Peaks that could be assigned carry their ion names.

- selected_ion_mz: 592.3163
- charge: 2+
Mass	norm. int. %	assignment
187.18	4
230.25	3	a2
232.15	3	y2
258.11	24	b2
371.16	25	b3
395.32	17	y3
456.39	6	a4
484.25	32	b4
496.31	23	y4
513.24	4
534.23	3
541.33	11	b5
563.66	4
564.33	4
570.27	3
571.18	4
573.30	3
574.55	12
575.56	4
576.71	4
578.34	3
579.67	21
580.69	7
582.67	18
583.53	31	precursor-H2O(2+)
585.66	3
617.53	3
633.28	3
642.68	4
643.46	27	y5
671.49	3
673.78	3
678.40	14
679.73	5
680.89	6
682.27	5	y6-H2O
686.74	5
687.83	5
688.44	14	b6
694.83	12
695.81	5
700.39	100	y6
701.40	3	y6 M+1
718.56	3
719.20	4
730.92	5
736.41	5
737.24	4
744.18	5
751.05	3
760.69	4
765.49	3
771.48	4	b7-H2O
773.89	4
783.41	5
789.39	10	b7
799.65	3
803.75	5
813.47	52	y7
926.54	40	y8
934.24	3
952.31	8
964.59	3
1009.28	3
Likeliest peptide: AWLLGFTYGR (99%)
Modified residues: none; Molecular formula: C58H82N14O13; Neutral mass: 1182.618 Da

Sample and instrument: The study covers Bathymodiolus thermophilus and Bathymodiolus azoricus. Sample conditions: material: gill tissue. The digestion used trypsin. MS2 resolution: low (0.5 m/z tolerance).